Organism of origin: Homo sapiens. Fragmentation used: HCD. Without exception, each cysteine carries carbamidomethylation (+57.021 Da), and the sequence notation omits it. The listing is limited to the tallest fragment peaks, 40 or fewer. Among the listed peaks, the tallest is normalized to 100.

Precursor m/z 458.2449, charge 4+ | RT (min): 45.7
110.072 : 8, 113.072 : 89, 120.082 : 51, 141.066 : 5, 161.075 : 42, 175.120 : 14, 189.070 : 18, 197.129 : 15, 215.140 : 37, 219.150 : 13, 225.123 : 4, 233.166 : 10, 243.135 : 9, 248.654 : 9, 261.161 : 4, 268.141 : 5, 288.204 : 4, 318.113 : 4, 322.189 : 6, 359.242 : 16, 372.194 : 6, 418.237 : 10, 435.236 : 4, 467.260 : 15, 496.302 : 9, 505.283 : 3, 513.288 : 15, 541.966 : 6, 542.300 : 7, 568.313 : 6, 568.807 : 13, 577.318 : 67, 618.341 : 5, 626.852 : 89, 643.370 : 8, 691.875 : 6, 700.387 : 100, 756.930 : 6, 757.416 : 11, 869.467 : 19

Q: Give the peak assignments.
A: y1 = 175.120 | y2 = 288.204 | y3 = 359.242 | y4 = 496.302 | y4++ = 248.654 | y5 = 643.370 | y5++ = 322.189 | y7 = 869.467 | y7++ = 435.236 | y8++ = 513.288 | y9++ = 577.318 | y10++ = 626.852 | y10+++ = 418.237 | y11++ = 700.387 | y11+++ = 467.260 | y12++ = 756.930 | b2 = 189.070 | b3 = 318.113 | y9-H2O++ = 568.313 | y9-NH3++ = 568.807 | y10-NH3++ = 618.341 | y11-NH3++ = 691.875 | a2 = 161.075 | int. EL-CO = 215.140 | int. EL-H2O = 225.123 | int. LF-CO = 233.166 | int. EL = 243.135 | int. LF = 261.161 | H immonium = 110.072 | F immonium = 120.082

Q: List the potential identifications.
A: GMELFVQRPEFHALR
Match confidence: 99%

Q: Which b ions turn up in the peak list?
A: b2 and b3.

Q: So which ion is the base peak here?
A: m/z: 700.387 | Ion: y11++ | Description: the last 11 residues (FVQRPEFHALR), charge 2+

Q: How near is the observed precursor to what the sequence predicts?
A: Computed m/z 458.2424, giving +5.4 ppm error.